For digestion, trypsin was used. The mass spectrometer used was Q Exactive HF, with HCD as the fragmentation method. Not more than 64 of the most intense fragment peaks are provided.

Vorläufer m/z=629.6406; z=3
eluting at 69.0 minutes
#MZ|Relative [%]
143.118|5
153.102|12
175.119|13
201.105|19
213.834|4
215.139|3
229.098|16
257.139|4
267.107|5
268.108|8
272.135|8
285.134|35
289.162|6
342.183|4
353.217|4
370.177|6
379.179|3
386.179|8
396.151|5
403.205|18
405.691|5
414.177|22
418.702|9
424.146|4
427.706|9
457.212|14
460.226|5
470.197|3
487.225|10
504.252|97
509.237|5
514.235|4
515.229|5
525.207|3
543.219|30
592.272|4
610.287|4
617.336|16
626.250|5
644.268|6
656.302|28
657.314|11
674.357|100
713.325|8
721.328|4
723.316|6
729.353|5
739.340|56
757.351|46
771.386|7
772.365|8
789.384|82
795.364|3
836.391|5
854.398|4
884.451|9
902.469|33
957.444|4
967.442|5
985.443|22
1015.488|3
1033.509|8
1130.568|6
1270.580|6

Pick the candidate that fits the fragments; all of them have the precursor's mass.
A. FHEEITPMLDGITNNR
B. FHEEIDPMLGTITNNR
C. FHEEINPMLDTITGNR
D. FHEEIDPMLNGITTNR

Choice A, FHEEITPMLDGITNNR. How many b and y ions match? 20 for A, 10 for B, 6 for C and 6 for D.

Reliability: 99%
Peak labels: y6 = 674.357, y4 = 504.252, y7 = 789.384, b6-H2O = 739.340, b6 = 757.351, b2 = 285.134, y8 = 902.469, b4 = 543.219, b5 = 656.302, b3 = 414.177, b8 = 985.443, internal PM-CO = 201.105, y3 = 403.205, y5 = 617.336, internal PM = 229.098, internal PMLD = 457.212, y1 = 175.119, y4-NH3 = 487.225, b7 2+ = 427.706, y8-H2O = 884.451, b7-H2O 2+ = 418.702, y7-NH3 = 772.365, y9 = 1033.509, a3 = 386.179, y2-NH3 = 272.135, y2 = 289.162, b11 = 1270.580, y10 = 1130.568, b6-H2O 2+ = 370.177, b8-H2O = 967.442, internal HEE = 396.151, b7-H2O = 836.391, a6 = 729.353, internal HEEI = 509.237, internal HE = 267.107, internal PMLDG = 514.235, a8 = 957.444, a2 = 257.139, internal PML = 342.183, b7 = 854.398, internal IT = 215.139, b4-H2O = 525.207, b6 2+ = 379.179